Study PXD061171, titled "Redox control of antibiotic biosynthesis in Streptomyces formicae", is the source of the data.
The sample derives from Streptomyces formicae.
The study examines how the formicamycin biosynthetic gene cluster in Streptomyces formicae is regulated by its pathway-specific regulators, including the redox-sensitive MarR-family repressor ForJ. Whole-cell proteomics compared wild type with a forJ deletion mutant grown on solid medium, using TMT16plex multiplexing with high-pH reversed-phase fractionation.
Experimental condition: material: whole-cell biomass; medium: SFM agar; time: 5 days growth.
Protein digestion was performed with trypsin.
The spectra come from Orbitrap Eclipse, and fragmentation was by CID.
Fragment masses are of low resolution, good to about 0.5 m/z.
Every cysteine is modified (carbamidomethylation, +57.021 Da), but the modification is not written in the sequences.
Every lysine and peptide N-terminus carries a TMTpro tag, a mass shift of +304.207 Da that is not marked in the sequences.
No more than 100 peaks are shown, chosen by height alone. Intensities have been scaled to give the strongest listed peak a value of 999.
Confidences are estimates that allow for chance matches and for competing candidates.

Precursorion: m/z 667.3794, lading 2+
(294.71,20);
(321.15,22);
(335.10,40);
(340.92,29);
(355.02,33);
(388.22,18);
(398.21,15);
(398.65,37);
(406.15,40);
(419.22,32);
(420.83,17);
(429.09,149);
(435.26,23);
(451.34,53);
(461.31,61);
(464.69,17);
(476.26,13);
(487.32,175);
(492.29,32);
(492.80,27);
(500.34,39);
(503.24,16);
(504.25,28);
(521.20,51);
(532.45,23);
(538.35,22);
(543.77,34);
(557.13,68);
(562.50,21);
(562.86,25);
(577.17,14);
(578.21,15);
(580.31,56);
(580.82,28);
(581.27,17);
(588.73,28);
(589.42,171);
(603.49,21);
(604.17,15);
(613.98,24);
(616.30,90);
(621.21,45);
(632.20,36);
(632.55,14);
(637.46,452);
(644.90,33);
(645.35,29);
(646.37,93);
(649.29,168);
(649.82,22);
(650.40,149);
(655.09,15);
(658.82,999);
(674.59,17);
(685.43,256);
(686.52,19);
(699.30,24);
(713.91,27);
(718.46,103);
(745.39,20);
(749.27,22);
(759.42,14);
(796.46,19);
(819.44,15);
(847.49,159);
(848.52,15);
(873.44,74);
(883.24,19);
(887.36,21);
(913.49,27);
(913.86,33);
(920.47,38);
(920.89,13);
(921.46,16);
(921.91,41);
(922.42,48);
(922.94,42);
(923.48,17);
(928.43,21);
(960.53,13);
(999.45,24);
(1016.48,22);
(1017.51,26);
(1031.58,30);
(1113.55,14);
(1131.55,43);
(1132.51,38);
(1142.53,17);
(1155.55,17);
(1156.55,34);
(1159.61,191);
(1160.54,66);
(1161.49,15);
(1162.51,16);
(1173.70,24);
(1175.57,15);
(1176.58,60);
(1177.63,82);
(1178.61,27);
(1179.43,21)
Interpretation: RQEELAQR
Est. probability: 99%
Modifications: only the fixed ones | Error: +0.6 ppm | Explained intensity: 38% | From protein: Regulatory protein (KY5_0675, A0A291Q2E2) | Location: 28-35 | Species: Streptomyces formicae | Order not shown by the fragments: L5-A6
Peak annotations: 461.31 [b1+] | 487.32 [y4+] | 589.42 [b2+] | 616.30 [y5+] | 658.82 [p-H2O++] | 718.46 [b3+] | 847.49 [b4+] | 848.52 [b4+ isotope] | 873.44 [y7+] | 1031.58 [b6+] | 1159.61 [b7+] | 1160.54 [b7+ isotope]